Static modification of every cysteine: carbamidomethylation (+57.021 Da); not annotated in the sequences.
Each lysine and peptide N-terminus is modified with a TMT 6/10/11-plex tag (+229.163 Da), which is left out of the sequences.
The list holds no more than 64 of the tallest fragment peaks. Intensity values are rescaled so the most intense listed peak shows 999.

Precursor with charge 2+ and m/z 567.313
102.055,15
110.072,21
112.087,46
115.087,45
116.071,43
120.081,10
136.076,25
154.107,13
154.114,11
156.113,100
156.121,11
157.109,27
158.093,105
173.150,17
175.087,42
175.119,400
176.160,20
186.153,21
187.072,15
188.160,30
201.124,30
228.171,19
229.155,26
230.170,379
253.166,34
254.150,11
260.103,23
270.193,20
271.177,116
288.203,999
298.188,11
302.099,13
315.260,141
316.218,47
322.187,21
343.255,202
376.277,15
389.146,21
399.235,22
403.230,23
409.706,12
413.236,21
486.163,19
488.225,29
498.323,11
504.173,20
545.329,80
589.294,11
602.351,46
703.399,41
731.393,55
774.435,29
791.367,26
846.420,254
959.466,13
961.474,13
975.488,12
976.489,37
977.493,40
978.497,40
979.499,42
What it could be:
* IW[Oxidation]GEDLR (strong, 90%)
Formula: C48[13C]4H81N12[15N]O15
Calculated monoisotopic mass: 1132.6080 Da
Matched intensity: 76%
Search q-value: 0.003
From protein: Nicotinamide phosphoribosyltransferase (Nampt, Q99KQ4)
Position in protein: 290-296
Neutral mass: 1132.611 Da
Peak identities: 175.119 y1; 288.203 y2; 403.230 y3; 589.294 y5; 791.367 y6; 343.255 b1; 545.329 b2; 602.351 b3; 731.393 b4; 846.420 b5; 157.109 y1-H2O; 158.093 y1-NH3; 270.193 y2-H2O; 271.177 y2-NH3; 315.260 a1; 703.399 a4; 187.072 internal GE; 260.103 internal W[Oxidation]G; 302.099 internal GED; 389.146 internal W[Oxidation]GE; 504.173 internal W[Oxidation]GED; 102.055 imm E; 112.087 imm R-NH3; 230.170 cleaved tag

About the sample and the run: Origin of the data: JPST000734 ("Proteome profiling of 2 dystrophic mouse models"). Species of origin: Mus musculus. Sample details: strain: C57BL/6 background; material: tibialis anterior muscle; health: mixed: healthy and Duchenne muscular dystrophy models; time: 16 weeks of age; multiplexed genotypes: wild type, mdx, mdx52 (3 mice each); fraction: IEF fraction 36. Peptides were generated by digestion with trypsin. Spectra from Q Exactive, fragmentation method HCD.